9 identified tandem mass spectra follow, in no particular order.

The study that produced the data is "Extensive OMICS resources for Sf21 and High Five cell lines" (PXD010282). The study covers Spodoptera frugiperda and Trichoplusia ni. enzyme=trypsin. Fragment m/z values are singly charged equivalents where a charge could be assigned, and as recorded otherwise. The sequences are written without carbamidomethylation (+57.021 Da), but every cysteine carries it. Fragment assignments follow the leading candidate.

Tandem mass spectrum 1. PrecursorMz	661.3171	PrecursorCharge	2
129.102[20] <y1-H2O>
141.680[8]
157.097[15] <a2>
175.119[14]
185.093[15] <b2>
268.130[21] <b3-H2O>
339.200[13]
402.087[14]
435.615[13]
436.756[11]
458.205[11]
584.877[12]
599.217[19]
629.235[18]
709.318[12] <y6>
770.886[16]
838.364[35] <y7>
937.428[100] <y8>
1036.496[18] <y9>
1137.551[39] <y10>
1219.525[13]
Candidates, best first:
#1 SPTVVENADFDK - high, 90%
Molecular formula: C57H88N14O22
Residues the ladder does not order: S1-P2, N7-K12

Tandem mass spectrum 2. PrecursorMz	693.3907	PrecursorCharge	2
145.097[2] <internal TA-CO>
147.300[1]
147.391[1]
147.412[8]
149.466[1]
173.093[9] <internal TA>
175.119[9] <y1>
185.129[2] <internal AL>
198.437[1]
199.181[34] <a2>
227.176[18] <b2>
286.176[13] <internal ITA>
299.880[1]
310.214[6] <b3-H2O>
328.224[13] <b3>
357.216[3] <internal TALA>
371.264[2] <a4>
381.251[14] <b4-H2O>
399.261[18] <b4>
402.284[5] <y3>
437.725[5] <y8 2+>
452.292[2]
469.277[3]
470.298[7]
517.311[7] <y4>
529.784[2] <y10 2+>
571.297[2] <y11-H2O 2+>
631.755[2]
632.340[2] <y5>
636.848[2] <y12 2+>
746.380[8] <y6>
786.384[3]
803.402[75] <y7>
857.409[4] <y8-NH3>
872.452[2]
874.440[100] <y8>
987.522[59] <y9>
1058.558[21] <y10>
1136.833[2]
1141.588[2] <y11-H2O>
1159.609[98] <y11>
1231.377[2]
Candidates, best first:
#1 LITALAGNDDVKR - very high, 99%
Molecular formula: C59H104N18O20
Residues the ladder does not order: V11-K12

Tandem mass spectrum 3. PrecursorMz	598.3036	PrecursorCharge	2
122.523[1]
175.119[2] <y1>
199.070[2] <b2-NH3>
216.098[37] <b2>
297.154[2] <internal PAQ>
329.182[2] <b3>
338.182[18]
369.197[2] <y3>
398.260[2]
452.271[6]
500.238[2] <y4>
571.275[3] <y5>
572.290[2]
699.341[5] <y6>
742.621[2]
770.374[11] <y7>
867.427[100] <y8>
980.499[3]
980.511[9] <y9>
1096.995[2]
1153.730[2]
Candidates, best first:
#1 TNLPAQAMGHR - very high, 99%
Molecular formula: C49H82N18O15S
Residues the ladder does not order: T1-N2, G9-H10

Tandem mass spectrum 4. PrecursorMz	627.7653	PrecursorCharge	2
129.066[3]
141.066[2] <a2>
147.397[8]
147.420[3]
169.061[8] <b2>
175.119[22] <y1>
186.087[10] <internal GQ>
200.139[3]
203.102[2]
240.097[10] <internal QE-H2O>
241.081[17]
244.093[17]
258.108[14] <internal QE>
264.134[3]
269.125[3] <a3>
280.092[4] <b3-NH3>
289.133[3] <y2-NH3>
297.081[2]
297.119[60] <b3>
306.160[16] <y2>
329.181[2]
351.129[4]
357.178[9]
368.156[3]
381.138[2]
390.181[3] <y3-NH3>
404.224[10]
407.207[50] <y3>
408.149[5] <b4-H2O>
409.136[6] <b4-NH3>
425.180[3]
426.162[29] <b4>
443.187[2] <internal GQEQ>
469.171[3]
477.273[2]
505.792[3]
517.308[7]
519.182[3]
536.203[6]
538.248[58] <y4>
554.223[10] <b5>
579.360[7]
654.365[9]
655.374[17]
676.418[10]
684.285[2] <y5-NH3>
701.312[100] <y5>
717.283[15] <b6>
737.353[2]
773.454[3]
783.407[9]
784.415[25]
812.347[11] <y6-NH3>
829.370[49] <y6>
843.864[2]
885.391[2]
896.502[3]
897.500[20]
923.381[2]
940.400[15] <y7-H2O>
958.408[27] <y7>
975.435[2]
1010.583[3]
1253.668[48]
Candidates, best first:
#1 [Gln->pyro-Glu]-QGQEQYMTMR - very high, 99%
Molecular formula: C51H79N15O18S2
Residues the ladder does not order: Q1-G2

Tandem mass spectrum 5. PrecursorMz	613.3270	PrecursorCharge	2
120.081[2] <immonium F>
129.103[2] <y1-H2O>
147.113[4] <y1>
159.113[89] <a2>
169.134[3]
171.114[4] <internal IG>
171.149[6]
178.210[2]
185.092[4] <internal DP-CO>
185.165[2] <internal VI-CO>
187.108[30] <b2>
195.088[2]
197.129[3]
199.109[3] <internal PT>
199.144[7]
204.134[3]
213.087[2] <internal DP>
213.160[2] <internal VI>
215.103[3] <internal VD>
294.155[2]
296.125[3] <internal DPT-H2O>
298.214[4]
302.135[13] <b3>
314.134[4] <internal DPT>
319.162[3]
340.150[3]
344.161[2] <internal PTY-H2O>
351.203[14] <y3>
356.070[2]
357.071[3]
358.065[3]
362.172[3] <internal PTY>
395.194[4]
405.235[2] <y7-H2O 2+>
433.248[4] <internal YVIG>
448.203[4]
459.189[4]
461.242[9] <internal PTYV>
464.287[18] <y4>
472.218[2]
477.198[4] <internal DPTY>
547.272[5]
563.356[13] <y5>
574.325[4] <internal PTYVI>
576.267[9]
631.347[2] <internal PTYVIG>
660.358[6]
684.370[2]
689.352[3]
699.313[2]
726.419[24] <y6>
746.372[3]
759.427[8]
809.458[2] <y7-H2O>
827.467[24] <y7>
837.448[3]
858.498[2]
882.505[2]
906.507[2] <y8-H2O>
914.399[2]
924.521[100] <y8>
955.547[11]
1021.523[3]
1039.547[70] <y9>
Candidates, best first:
#1 SVDPTYVIGFK - very high, 99%
Molecular formula: C58H88N12O17
Residues the ladder does not order: S1-V2, G9-F10

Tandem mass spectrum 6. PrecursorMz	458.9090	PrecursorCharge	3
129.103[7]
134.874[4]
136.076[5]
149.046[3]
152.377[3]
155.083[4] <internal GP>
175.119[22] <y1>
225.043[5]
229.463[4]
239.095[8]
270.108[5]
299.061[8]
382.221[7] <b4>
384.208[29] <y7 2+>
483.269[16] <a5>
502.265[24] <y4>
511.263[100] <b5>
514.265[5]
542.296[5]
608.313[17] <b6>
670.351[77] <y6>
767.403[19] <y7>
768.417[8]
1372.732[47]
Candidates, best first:
#1 RGPAEPPPAPTER - very high, 99%
Molecular formula: C59H95N19O19
Residues the ladder does not order: R1-A4, P8-A9, P10-E12

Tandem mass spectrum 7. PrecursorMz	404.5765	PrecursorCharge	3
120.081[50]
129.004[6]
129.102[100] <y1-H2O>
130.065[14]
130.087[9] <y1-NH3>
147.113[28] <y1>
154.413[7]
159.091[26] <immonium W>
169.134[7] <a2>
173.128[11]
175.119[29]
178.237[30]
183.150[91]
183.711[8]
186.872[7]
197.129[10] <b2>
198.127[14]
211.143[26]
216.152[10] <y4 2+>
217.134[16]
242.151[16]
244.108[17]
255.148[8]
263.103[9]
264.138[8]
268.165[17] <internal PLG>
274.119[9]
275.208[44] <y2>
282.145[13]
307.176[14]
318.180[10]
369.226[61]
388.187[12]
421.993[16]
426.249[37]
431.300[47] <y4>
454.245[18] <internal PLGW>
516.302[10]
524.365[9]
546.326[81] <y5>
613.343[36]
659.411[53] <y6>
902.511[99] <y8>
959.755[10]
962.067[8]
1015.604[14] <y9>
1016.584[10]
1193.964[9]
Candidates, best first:
#1 VPLGWLDGVKK - very high, 99%
Molecular formula: C58H94N14O14
Residues the ladder does not order: V1-P2, G4-W5, G8-V9

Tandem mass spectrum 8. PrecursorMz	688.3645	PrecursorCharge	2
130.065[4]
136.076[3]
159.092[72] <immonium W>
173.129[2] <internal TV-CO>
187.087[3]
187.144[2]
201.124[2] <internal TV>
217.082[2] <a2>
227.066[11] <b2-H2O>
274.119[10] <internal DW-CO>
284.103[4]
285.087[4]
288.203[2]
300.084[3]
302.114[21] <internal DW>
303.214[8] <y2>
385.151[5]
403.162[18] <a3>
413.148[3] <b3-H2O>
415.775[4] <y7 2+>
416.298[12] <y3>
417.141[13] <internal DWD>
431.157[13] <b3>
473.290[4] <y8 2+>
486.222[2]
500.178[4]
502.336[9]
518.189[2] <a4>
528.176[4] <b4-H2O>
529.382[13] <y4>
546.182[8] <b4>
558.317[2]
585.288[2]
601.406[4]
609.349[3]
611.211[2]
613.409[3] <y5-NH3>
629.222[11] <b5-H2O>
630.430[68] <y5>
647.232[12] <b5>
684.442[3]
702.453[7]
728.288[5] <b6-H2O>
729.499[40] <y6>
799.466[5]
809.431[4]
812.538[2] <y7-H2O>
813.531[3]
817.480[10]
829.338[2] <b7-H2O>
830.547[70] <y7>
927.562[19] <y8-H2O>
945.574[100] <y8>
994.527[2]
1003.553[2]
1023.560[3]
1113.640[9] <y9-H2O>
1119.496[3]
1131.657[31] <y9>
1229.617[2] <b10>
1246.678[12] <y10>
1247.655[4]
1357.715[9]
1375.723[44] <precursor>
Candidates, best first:
#1 [Acetyl]-SDWDTVTILRK - very high, 99%
Molecular formula: C61H98N16O20
Residues the ladder does not order: none

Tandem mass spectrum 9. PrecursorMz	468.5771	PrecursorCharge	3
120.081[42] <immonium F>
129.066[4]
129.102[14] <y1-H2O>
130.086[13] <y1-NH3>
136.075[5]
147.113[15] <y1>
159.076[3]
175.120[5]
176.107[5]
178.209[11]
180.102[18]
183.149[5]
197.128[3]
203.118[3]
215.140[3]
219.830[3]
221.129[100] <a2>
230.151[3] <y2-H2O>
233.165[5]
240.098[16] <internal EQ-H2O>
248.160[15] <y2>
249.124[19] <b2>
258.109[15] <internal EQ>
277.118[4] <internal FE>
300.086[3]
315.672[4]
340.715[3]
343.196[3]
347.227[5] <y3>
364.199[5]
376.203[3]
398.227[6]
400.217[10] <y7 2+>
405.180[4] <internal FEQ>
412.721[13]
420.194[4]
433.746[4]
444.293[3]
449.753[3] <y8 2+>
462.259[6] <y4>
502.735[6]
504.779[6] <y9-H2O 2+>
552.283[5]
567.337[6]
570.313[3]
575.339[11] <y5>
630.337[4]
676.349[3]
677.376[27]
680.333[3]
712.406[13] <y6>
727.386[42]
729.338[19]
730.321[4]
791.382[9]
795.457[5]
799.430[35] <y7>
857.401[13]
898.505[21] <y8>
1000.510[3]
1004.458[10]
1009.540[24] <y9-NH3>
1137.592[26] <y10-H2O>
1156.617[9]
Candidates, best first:
#1 TFEQVSHIDVTK - very high, 99%
Molecular formula: C62H98N16O21
Residues the ladder does not order: T1-F2, E3-Q4